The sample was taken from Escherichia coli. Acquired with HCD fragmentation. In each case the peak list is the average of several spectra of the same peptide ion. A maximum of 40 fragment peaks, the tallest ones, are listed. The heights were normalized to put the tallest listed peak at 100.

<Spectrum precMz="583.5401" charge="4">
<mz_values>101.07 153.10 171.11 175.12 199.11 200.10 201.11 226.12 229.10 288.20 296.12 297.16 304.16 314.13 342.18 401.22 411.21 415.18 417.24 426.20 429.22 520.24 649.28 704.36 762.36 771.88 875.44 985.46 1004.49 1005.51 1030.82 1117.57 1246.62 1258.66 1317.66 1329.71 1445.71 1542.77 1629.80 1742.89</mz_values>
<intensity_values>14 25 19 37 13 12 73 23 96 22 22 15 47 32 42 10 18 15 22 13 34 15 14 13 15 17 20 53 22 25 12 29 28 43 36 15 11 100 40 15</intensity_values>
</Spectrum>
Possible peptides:
1. SEKPM(ox)LSPQAELELLETDER | probable, 95%
Modifications: oxidation on M5; Molecular formula: C98H163N25O38S; Calculated mass: 2330.1312 Da; Intensity explained: 46%; Protein match: Der GTPase-activating protein YihI (yihI, P0A8H6); Position in protein: 88-107
Peak annotations: 175.12 -> y1 | 304.16 -> y2 | 520.24 -> y4 | 649.28 -> y5 | 762.36 -> y6 | 875.44 -> y7 | 1004.49 -> y8 | 1117.57 -> y9 | 1246.62 -> y10 | 1317.66 -> y11 | 1445.71 -> y12 | 1542.77 -> y13 | 771.88 -> y13++ | 1629.80 -> y14 | 1742.89 -> y15 | 200.10 -> QA internal | 226.12 -> PQ internal | 297.16 -> PQA internal | 426.20 -> PQAE internal | 101.07 -> immonium Q